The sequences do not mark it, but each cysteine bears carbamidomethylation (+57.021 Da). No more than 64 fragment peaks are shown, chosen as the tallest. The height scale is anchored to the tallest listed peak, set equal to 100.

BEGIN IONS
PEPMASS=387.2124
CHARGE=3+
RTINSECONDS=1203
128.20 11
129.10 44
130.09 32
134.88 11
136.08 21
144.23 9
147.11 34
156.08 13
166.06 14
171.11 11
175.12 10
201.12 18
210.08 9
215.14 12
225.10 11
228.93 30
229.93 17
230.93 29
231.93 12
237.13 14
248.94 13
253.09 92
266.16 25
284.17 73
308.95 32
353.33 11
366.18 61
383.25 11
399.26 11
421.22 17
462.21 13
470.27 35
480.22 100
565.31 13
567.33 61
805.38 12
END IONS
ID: DHINIPSVHK (prob. 99%)
Modified residues: none; Precursor error: +0.7 ppm; Share of listed intensity explained: 63%; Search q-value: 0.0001; Observed mass: 1158.615 Da; Order taken from the database: D1-H2, S7-V8
Marked peaks: 147.11 y1+, 284.17 y2+, 470.27 y4+, 567.33 y5+, 253.09 b2+, 366.18 b3+, 480.22 b4+, 129.10 y1-H2O+, 130.09 y1-NH3+, 266.16 y2-H2O+, 462.21 b4-H2O+, 225.10 a2+, 237.13 int VH

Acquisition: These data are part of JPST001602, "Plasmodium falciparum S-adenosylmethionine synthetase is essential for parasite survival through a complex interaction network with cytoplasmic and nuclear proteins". Conditions of this sample: organism: Plasmodium falciparum; strain: NF54; extract: streptavidin pull-down of biotinylated proteins; method: nanoLC-MS/MS Orbitrap Exploris 480 DDA positive mode. The peptides result from digestion with trypsin. Acquired with HCD fragmentation.